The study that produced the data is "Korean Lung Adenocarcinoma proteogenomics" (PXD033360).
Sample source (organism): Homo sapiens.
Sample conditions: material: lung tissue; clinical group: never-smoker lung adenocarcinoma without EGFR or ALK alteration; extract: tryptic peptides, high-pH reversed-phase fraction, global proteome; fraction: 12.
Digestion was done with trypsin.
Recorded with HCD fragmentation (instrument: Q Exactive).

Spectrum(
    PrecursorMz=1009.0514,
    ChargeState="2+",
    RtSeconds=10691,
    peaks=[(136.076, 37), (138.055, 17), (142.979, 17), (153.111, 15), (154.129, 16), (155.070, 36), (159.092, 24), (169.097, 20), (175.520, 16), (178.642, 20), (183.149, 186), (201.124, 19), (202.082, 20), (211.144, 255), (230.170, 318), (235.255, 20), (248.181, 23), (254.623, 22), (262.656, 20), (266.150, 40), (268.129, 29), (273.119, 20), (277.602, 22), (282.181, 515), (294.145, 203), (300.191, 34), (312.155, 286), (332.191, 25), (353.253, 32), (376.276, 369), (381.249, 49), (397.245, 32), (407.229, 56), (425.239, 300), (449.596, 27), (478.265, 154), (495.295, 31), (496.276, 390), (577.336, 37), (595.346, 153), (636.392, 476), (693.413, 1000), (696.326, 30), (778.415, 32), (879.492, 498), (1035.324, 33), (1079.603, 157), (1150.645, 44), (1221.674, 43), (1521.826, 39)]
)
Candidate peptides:
1. (ac)-ATPLAVNSAASLWGPYK(tmt), high, 99%
Elemental formula: C91[13C]4H146N21[15N]O26
Calculated monoisotopic mass: 2016.0883 Da
Precursor mass error: -0.0 ppm
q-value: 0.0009
Taxon: Homo sapiens
Observed mass: 2016.088 Da
Fragment ions: Y immonium (136.076), W immonium (159.092), internal PL-CO (183.149), internal SL (201.124), internal NS (202.082), internal PL (211.144), intact tag (230.170), internal NSA (273.119), internal PLA (282.181), b3-H2O (294.145), b3 (312.155), y1 (376.276), internal PLAV (381.249), a4 (397.245), b4-H2O (407.229), b4 (425.239), b5-H2O (478.265), internal PLAVN (495.295), b5 (496.276), b6-H2O (577.336), b6 (595.346), y3 (636.392), y4 (693.413), b8-H2O (778.415), y5 (879.492), y7 (1079.603), y8 (1150.645), y9 (1221.674), y12 (1521.826)